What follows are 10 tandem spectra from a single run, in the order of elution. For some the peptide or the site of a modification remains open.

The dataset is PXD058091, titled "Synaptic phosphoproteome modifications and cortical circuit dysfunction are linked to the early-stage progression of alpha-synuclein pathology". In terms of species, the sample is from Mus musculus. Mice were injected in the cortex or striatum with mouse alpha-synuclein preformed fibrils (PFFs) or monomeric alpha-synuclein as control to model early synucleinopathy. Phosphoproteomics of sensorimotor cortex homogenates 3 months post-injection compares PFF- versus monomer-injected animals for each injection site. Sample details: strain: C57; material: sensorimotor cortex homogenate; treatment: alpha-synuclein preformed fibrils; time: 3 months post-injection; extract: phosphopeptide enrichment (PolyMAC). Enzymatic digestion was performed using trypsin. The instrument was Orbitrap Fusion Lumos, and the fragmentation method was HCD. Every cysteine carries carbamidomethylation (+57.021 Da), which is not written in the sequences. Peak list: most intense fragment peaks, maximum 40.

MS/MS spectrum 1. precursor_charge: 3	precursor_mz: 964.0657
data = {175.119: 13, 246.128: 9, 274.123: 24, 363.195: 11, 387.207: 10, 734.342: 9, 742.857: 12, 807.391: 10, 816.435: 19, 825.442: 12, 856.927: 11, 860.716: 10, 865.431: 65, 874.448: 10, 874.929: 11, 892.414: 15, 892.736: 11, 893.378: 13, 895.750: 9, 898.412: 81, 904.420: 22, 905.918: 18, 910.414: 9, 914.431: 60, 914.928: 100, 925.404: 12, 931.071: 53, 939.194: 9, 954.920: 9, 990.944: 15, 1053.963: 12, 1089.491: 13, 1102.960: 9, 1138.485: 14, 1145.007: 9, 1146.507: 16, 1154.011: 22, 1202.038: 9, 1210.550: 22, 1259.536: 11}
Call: ICLEAGS[Phospho]PTGS[Phospho]GDQSSRGEDAEGHRR with an M+1 precursor - low, 50% / ICLEAGS[Phospho]PT[Phospho]GSGDQSSRGEDAEGHRR with an M+1 precursor - very low, 25% / ICLEAGS[Phospho]PTGSGDQSS[Phospho]RGEDAEGHRR with an M+1 precursor - very low, 5% / ICLEAGS[Phospho]PTGSGDQS[Phospho]SRGEDAEGHRR with an M+1 precursor - very low, 5%
Measured neutral mass: 2889.175 Da (M+1 peak)
Labelled peaks under the best match: y1 (175.12) | a2 (246.13) | b2 (274.12) | y6++ (363.20) | b3 (387.21) | y13-NH3++ (734.34) | y13++ (742.86) | precursor-H3PO4+++ (931.07) | y19-H3PO4++ (990.94) | y21-H3PO4++ (1102.96) | y22-H3PO4++ (1138.49) | y24-H3PO4++ (1259.54)

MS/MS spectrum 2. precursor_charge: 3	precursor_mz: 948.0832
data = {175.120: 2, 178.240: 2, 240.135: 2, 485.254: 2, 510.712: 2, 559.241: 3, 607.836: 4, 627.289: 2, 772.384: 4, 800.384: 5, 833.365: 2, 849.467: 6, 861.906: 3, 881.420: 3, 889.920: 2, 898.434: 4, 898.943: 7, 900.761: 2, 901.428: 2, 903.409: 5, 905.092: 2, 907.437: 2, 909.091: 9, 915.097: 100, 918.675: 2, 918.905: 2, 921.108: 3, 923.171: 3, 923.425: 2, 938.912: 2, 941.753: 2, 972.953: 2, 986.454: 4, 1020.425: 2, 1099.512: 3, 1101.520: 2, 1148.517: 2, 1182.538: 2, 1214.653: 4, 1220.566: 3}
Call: ASADNSPGRGS[Phospho]RDGSTGSSLEPELEER with an M+1 precursor - low, 60% / ASADNS[Phospho]PGRGSRDGSTGSSLEPELEER with an M+1 precursor - very low, 10% / AS[Phospho]ADNSPGRGSRDGSTGSSLEPELEER with an M+1 precursor - very low, 5% / something unlisted - very low, 25%
Measured neutral mass: 2841.228 Da (M+1 peak)
Labelled peaks under the best match: y1 (175.12) | b13-H3PO4++ (627.29) | y6 (772.38) | y16++ (881.42) | y7 (901.43) | precursor-H3PO4+++ (915.10) | precursor-H2O+++ (941.75) | b21-H3PO4++ (986.45) | y21++ (1148.52) | b25-H3PO4++ (1220.57)

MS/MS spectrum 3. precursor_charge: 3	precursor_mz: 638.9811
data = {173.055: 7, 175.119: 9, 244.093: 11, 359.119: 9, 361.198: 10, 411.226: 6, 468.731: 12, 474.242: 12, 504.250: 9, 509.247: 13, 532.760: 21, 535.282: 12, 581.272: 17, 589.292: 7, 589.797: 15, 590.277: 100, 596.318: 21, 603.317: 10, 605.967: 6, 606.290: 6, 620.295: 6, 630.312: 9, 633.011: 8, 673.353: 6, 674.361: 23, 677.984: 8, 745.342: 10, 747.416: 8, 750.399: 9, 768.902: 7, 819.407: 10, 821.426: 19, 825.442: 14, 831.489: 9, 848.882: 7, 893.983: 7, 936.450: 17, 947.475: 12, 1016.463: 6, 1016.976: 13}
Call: unknown
Measured neutral mass: 1913.921 Da

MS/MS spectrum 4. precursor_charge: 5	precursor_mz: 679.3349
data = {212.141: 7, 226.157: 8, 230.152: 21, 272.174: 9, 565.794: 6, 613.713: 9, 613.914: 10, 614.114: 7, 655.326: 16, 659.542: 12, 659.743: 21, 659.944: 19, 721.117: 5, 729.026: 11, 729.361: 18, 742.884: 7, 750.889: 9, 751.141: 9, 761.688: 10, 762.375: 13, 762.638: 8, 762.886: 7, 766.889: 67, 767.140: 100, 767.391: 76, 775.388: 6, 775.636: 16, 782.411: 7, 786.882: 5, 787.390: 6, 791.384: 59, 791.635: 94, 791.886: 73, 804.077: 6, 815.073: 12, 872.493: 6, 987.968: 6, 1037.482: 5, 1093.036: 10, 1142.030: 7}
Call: no peptide assigned
Measured neutral mass: 3391.638 Da

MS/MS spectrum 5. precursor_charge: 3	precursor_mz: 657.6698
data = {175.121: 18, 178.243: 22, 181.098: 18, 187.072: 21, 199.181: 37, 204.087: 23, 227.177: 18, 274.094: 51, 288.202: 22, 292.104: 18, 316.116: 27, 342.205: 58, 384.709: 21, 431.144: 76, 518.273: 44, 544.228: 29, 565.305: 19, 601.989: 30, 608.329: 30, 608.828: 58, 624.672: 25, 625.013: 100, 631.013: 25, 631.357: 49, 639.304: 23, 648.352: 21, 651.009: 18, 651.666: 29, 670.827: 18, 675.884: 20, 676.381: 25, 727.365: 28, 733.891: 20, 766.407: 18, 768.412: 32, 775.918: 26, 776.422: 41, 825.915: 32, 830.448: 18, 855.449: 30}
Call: PRS[Phospho]PSPISTLSHLAGSAGR - low, 50% / PRSPS[Phospho]PISTLSHLAGSAGR - very low, 30% / PRSPSPIS[Phospho]TLSHLAGSAGR - very low, 10% / something unlisted - very low, 10%
Measured neutral mass: 1969.988 Da
Labelled peaks under the best match: y1 (175.12) | y8++ (384.71) | y6 (518.27) | precursor-H3PO4+++ (625.01) | y7 (631.36) | precursor-H2O+++ (651.67) | b12++ (670.83) | b13++ (727.37) | y8 (768.41) | y16++ (775.92) | y16++ 13C (776.42) | b16-H2O++ (825.92) | y9 (855.45)

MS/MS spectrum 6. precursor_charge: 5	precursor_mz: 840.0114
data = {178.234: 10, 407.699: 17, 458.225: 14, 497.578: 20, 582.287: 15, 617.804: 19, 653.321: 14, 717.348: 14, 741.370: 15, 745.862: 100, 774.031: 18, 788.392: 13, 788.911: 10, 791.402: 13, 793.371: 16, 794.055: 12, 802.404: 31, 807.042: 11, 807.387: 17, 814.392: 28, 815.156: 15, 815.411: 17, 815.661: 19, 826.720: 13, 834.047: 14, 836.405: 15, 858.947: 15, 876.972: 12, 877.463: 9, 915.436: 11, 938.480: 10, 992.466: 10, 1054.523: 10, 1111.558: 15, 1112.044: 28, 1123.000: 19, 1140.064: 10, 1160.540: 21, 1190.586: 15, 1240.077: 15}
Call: RQQHEQLNEAAQGILTGPGDMS[Phospho]PSASQVHKDLQSISQK with an M+2 precursor - high, 85% / something unlisted - very low, 15%
Monoisotopic mass: 4192.9961 Da
Measured neutral mass: 4195.021 Da (M+2 peak)
Order not fixed by the main ion series: R1-Q6, L7-E9, T16-G17, P18-S22, P23-K38
Labelled peaks: b13+++ (497.58) | b9++ (582.29) | b10++ (617.80) | b11++ (653.32) | b12++ (717.35) | b13++ (745.86) | y21+++ (774.03) | b14++ (802.40) | b6 (807.39) | y23+++ (826.72) | b15++ (858.95) | y16++ (876.97) | y21-H3PO4++ (1111.56) | y22-H3PO4++ (1140.06) | y21++ (1160.54) | y23-H3PO4++ (1190.59)

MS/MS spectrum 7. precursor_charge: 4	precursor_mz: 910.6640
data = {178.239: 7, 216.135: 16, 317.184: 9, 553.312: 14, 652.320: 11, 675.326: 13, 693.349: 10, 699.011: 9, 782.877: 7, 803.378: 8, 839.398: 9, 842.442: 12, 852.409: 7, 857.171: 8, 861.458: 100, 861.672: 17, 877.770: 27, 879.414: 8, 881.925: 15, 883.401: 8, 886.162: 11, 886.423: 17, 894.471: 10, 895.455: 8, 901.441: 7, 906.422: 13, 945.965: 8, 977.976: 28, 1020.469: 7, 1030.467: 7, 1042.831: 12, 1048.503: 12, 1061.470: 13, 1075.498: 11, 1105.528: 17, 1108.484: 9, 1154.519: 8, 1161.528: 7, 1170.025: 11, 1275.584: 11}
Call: SKTPPSNLS[Phospho]PIEDAS[Phospho]PTEELRQAAEM[Oxidation]EELHR with an M+1 precursor - moderate, 65% / SKTPPS[Phospho]NLSPIEDAS[Phospho]PTEELRQAAEM[Oxidation]EELHR with an M+1 precursor - very low, 20% / something unlisted - very low, 15%
Measured neutral mass: 3638.627 Da (M+1 peak)
Labelled peaks under the best match: b2 (216.14) | b3 (317.18) | y16+++ (652.32) | y11++ (693.35) | b9-H3PO4 (894.47) | y16++ (977.98) | y8 (1030.47) | y17++ (1061.47) | y19-H3PO4++ (1105.53) | y19++ (1154.52) | y20-H3PO4++ (1170.03) | y21++ (1275.58)

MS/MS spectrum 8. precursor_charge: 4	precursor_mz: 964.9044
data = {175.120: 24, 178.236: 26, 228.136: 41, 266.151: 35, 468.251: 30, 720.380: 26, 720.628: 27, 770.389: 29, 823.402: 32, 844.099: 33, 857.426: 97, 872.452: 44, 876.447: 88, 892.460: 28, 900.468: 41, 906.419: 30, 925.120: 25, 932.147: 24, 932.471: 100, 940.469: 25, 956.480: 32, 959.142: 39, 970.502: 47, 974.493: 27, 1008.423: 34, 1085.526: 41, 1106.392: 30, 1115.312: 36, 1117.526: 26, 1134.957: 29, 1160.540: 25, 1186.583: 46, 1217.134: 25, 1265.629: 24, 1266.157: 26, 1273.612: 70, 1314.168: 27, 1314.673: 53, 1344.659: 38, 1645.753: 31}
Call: SS[Phospho]S[Phospho]RGSSEAS[Phospho]PSRDASPGGPGGPGFASTDISMYTLSR - very low, 15% / S[Phospho]S[Phospho]SRGSSEAS[Phospho]PSRDASPGGPGGPGFASTDISMYTLSR - very low, 15% / S[Phospho]SS[Phospho]RGSSEAS[Phospho]PSRDASPGGPGGPGFASTDISMYTLSR - very low, 15% / SS[Phospho]S[Phospho]RGSSEASPSRDAS[Phospho]PGGPGGPGFASTDISMYTLSR - very low, 5% / something unlisted - low, 50%
Measured neutral mass: 3855.588 Da
Labelled peaks under the best match: y1 (175.12) | y6 (770.39) | y15++ (823.40) | y7 (857.43) | y8 (970.50) | y9 (1085.53) | b22++ (1106.39) | y10 (1186.58) | y11 (1273.61) | y12 (1344.66)

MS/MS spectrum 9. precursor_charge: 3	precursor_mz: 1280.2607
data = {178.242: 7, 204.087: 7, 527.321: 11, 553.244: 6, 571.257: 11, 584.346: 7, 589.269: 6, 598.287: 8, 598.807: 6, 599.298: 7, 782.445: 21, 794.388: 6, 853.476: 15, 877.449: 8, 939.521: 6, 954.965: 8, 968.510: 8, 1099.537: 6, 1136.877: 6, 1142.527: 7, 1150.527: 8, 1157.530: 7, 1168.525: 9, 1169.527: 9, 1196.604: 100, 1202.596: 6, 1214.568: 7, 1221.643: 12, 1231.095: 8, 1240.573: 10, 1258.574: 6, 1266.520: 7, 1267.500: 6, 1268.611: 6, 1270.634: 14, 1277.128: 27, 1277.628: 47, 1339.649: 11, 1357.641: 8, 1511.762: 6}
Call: TSPSSFPS[Phospho]PSTQPPGPSWTATFDTVPMDAPTGPPVSK with an M+2 precursor - very low, 30% / TS[Phospho]PSSFPSPSTQPPGPSWTATFDTVPMDAPTGPPVSK with an M+2 precursor - very low, 25% / TSPSS[Phospho]FPSPSTQPPGPSWTATFDTVPMDAPTGPPVSK with an M+2 precursor - very low, 10% / TSPS[Phospho]SFPSPSTQPPGPSWTATFDTVPMDAPTGPPVSK with an M+2 precursor - very low, 10% / something unlisted - very low, 25%
Measured neutral mass: 3837.760 Da (M+2 peak)
Labelled peaks under the best match: y5 (527.32) | y6 (584.35) | b6-H2O (589.27) | y12++ (598.81) | y8 (782.45) | y9 (853.48) | y10 (968.51) | y12 (1196.60) | b12-H2O (1266.52) | b12-NH3 (1267.50) | y25-NH3++ (1268.61) | y25++ (1277.13) | y25++ 13C (1277.63) | y15 (1511.76)

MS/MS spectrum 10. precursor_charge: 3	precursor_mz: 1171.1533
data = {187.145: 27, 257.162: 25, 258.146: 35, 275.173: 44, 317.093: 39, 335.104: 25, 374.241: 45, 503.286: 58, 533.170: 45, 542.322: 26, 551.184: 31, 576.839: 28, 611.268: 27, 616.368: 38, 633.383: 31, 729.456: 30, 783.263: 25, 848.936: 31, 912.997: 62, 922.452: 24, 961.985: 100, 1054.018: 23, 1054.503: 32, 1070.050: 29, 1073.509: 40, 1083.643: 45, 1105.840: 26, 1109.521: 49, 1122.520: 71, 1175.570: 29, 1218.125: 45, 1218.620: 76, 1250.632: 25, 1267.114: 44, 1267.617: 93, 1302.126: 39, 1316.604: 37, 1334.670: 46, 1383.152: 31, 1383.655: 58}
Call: SSCSEYS[Phospho]PS[Phospho]IESDPEGFEIS[Phospho]PEKIIEVQK - low, 55% / SSCSEYS[Phospho]PSIES[Phospho]DPEGFEIS[Phospho]PEKIIEVQK - very low, 30%
Measured neutral mass: 3510.438 Da
Labelled peaks under the best match: y2-H2O (257.16) | y2-NH3 (258.15) | y2 (275.17) | b3-H2O (317.09) | b3 (335.10) | y3 (374.24) | y4 (503.29) | b5-H2O (533.17) | y9++ (542.32) | b5 (551.18) | y10-H3PO4++ (576.84) | y5 (616.37) | y11-H3PO4++ (633.38) | y6 (729.46) | b7-H3PO4 (783.26) | y14++ (848.94) | y16-H3PO4++ (913.00) | y16++ (961.99) | y18-H2O++ (1054.02) | y18-NH3++ (1054.50) | y9 (1083.64) | y20-NH3++ (1175.57) | y10 (1250.63) | y22-H3PO4++ (1267.11) | y22-H3PO4++ 13C (1267.62)